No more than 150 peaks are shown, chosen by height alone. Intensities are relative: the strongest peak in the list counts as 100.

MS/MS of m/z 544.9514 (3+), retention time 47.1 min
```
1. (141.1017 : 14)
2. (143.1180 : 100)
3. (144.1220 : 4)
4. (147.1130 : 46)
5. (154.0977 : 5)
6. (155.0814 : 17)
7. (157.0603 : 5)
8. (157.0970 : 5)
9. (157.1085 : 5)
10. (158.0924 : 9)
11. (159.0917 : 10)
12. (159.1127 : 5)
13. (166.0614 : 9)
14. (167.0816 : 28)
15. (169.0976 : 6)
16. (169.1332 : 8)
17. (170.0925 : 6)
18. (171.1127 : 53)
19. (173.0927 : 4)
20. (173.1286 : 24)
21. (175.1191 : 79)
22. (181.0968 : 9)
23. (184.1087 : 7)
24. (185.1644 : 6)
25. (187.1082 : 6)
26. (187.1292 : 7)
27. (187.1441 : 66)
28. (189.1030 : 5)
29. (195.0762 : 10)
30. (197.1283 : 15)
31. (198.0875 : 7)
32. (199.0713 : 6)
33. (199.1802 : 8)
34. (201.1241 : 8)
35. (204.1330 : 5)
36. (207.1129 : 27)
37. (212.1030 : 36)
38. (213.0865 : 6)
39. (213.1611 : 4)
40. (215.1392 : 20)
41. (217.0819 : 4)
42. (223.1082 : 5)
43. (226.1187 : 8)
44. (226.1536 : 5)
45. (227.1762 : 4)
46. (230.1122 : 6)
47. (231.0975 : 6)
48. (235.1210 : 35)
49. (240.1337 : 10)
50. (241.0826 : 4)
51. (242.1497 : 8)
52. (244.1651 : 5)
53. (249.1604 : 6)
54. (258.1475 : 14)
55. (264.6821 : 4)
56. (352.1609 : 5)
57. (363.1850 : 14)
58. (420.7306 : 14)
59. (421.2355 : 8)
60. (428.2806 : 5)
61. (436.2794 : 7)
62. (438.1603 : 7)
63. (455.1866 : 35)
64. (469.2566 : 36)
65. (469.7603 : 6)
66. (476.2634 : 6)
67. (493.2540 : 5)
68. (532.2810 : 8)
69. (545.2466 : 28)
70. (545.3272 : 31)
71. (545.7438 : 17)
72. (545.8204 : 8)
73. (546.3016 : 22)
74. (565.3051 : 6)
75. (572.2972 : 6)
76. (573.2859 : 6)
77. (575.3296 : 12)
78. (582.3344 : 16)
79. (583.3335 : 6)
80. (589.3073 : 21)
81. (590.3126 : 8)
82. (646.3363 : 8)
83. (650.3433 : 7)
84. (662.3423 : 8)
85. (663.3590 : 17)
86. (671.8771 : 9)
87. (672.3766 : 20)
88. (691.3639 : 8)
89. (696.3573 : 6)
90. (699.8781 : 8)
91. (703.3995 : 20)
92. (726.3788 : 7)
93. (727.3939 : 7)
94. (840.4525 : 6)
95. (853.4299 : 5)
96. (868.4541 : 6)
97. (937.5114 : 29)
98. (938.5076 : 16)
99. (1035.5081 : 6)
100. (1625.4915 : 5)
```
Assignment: GLAPNQDPHLQVSEK
Confidence: secure, 99%
Precursor error: +3.4 ppm
Share of listed intensity explained: 33%
Bonds covered: 7 of 14
Protein: Transforming acidic coiled-coil containing protein 2 (TACC2, A0A3Q2HTI7)
Protein positions: 2642-2656
Observed mass: 1631.832 Da
Order not fixed by the main ion series: G1-L2, P4-D7, L10-V12, S13-E14
Peak annotations: 143.12 -> a2, 144.12 -> a2 13C, 147.11 -> y1, 171.11 -> b2, 173.09 -> y3-H2O(2+), 242.15 -> b3, 258.15 -> y2-H2O, 363.19 -> y3, 420.73 -> y7(2+), 421.24 -> y7(2+) 13C, 455.19 -> internal PNQD, 469.26 -> y8(2+), 469.76 -> y8(2+) 13C, 476.26 -> internal PHLQ, 572.30 -> y5-H2O, 573.29 -> y5-NH3, 575.33 -> internal PHLQV, 696.36 -> y12(2+), 703.40 -> y6, 840.45 -> y7, 937.51 -> y8, 938.51 -> y8 13C, 1035.51 -> y9-NH3

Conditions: Organism: Equus caballus. The digest was prepared with trypsin. The fragmentation method was HCD.